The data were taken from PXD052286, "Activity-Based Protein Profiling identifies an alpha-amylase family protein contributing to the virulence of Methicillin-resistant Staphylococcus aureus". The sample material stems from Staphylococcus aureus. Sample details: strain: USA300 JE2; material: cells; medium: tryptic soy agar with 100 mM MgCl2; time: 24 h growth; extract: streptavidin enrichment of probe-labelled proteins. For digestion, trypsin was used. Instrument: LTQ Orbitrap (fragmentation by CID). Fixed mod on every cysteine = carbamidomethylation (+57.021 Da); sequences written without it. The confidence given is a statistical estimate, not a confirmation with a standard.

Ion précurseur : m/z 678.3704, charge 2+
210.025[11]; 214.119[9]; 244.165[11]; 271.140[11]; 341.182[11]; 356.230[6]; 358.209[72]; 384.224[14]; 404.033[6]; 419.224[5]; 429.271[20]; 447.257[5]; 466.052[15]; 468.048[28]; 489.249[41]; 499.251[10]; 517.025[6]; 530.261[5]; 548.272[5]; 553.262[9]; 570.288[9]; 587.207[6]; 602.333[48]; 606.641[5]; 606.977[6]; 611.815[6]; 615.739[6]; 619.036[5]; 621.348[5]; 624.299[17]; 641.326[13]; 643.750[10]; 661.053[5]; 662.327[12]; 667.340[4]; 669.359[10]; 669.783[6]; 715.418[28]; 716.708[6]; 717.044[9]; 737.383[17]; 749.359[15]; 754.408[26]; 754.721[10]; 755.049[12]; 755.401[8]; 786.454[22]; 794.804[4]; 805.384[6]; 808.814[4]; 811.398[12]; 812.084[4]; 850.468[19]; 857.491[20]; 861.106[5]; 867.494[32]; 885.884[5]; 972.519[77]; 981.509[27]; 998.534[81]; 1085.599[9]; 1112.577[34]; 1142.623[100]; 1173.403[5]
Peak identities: 244.17 (y2), 358.21 (y3), 489.25 (y4), 602.33 (y5), 715.42 (y6), 786.45 (y7), 857.49 (y8), 972.52 (y9), 1085.60 (y10), 1142.62 (y11), 621.35 (y12^2), 214.12 (b2), 271.14 (b3), 384.22 (b4), 499.25 (b5), 570.29 (b6), 641.33 (b7), 754.41 (b8), 867.49 (b9), 998.53 (b10), 1112.58 (b11), 341.18 (y3-NH3), 553.26 (b6-NH3), 624.30 (b7-NH3), 737.38 (b8-NH3), 850.47 (b9-NH3), 981.51 (b10-NH3), 356.23 (a4), 669.36 (prec-H2O^2)
Possible sequences:
1) NVGIDAAILMNPK	0.99
Mods: none | Precursor error: -1.2 ppm | Matched intensity: 74% | Backbone bonds with an ion: 11 of 12 | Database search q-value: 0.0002 | Observed mass: 1354.726 Da | Cleavage: one end was not made by the enzyme